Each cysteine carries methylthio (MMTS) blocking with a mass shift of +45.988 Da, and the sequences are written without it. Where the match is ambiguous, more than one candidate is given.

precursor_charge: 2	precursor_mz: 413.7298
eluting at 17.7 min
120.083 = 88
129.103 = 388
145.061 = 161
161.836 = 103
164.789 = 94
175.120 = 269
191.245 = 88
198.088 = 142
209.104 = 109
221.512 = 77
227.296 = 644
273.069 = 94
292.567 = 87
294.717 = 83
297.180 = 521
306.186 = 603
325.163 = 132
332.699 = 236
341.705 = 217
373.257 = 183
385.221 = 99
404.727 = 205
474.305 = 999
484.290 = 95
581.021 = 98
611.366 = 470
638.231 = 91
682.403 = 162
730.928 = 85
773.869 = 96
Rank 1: GSAHTVVR (prob. 99%)
Theoretical neutral mass: 825.4457 Da
Precursor error: -0.8 ppm
Matched intensity: 65%
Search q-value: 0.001
Measured neutral mass: 825.445 Da
Order not shown by the fragments: none
Assignments:
y1	175.120
y3	373.257
y4	474.305
y5	611.366
y5++	306.186
y6	682.403
y6++	341.705
y7++	385.221
b2	145.061
y5-H2O++	297.180
y6-H2O++	332.699
b3-H2O	198.088
p-H2O++	404.727
int(AH)	209.104

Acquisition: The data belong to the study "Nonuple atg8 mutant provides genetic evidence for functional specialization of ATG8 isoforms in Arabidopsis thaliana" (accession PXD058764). The sample was sourced from Arabidopsis thaliana. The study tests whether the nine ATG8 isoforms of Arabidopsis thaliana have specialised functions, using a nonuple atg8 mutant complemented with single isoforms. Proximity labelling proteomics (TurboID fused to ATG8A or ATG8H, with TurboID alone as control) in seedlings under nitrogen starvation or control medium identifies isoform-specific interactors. Experimental condition: strain: Col-0; material: seedlings, 7-day-old; extract: streptavidin pull-down of biotinylated proteins, on-bead trypsin digest. Digestion: trypsin. Precursors were fragmented using HCD; instrument: Orbitrap Exploris 480.